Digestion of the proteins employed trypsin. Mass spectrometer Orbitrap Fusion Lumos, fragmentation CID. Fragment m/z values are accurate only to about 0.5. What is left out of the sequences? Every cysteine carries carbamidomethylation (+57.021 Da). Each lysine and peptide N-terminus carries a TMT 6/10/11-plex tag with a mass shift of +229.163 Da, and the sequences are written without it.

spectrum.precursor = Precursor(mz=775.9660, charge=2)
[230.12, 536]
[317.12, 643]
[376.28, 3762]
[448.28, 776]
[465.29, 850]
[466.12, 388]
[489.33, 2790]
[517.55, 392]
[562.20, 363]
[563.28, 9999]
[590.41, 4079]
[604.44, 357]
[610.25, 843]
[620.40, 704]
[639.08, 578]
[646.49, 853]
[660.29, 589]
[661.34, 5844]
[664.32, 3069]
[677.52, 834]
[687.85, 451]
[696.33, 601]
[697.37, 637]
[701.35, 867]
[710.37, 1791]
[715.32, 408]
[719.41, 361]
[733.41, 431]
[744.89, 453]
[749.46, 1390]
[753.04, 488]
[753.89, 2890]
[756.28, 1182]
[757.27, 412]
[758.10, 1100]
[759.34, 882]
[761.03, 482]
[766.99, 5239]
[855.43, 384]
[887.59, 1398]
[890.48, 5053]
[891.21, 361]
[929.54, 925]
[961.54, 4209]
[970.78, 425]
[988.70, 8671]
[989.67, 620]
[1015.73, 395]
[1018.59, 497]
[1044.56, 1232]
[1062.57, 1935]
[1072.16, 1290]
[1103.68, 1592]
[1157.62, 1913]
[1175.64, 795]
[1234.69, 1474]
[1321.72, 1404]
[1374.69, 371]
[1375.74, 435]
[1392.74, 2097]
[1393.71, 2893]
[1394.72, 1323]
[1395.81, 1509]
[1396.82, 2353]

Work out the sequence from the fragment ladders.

The precursor's neutral mass is 1549.917 Da, given m/z 775.9660 and charge 2+.

Here is the y series, read from the C-terminus and starting from water plus a proton (19.018):
y1 376.28: +357.26 = K(+229.16)
y2 489.33: +113.05 = L/I
y3 590.41: +101.08 = T
y4 661.34: +70.93 = A
y6 887.59: +226.25 = maybe E + P, or L/I + L/I; order not shown
y7 988.70: +101.11 = T
y8 1103.68: +114.98 = D
y9 1234.69: +131.01 = M
Intact peptide (MH+) less the final y ion: 316.23 = S with the terminal +229.16

b series, N-terminal residue first, counted from a proton (1.007):
b1 317.12: +316.11 = S with the terminal +229.16
b2 448.28: +131.16 = M
b3 563.28: +115.00 = D
b4 664.32: +101.04 = T
b6 890.48: +226.16 = maybe E + P, or L/I + L/I; order not shown
b7 961.54: +71.06 = A
b8 1062.57: +101.03 = T
b9 1175.64: +113.07 = L/I
(MH+ - H2O) less the final b ion: 357.27 = K(+229.16)

Reading, N- to C-terminus: SMDT{226.16}ATLK (unresolved stretches are given as masses). Mass does not tell L from I, so L stands for either.

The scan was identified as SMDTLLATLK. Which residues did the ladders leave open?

- LL: calculated 226.168, observed 226.16
Its calculated mass is 1549.916 Da, and the precursor gives 1549.917.

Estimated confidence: 99%
Fragment ions: 376.28 (y1); 489.33 (y2); 590.41 (y3); 661.34 (y4); 887.59 (y6); 988.70 (y7); 1103.68 (y8); 1234.69 (y9); 317.12 (b1); 448.28 (b2); 563.28 (b3); 664.32 (b4); 890.48 (b6); 961.54 (b7); 1062.57 (b8); 1175.64 (b9); 970.78 (y7-H2O); 1044.56 (b8-H2O); 1157.62 (b9-H2O); 766.99 (prec-H2O++); 989.67 (y7 isotope)